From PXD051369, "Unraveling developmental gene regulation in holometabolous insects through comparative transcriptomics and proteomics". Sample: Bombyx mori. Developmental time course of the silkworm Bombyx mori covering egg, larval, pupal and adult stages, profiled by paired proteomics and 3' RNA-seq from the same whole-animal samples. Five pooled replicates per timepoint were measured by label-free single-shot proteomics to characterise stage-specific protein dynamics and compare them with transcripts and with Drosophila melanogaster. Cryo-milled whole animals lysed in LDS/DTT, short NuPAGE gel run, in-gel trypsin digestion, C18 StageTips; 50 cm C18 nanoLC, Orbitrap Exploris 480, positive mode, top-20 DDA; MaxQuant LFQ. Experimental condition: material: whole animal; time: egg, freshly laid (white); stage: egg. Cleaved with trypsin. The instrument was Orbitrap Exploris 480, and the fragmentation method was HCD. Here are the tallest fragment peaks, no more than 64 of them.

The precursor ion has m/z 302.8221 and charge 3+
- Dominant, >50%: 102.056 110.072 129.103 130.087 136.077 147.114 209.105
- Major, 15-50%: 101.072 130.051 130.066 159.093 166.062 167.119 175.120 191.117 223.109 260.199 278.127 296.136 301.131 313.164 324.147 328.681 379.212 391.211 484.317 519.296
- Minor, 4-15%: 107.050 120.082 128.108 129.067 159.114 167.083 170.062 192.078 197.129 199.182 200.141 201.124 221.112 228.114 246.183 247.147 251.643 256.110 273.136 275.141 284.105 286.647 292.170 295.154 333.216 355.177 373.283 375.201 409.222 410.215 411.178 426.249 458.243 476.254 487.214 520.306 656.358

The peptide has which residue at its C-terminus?
That is lysine (K).

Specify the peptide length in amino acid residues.
7 amino acid residues.

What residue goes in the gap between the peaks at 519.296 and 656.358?
The residue matching the gap of 137.062 is histidine (H), residue mass 137.059.

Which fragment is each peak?
147.114 y1 +K; 246.183 y2 +V; 333.216 y3 +S; 519.296 y4 +W; 656.358 y5 +H; 328.681 y5++; 410.215 y6++ +Y; 129.103 y1-H2O; 130.087 y1-NH3; 223.109 a2; 411.178 HWS internal; 487.214 YHW internal; 110.072 immonium H; 136.077 immonium Y; 159.093 immonium W

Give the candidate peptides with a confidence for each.
1. SYHWSVK, 0.99

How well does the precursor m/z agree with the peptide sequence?
Calculated m/z 302.8205 implies an error of +5.4 ppm.

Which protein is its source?
Ribosomal protein L37 (RpL37, Q5UAQ0), residues 46 to 52.

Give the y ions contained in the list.
y1, y2, y3, y4, y5 and y6.

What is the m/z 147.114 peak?
m/z 147.114 is y1: the last residue (K), charge 1+.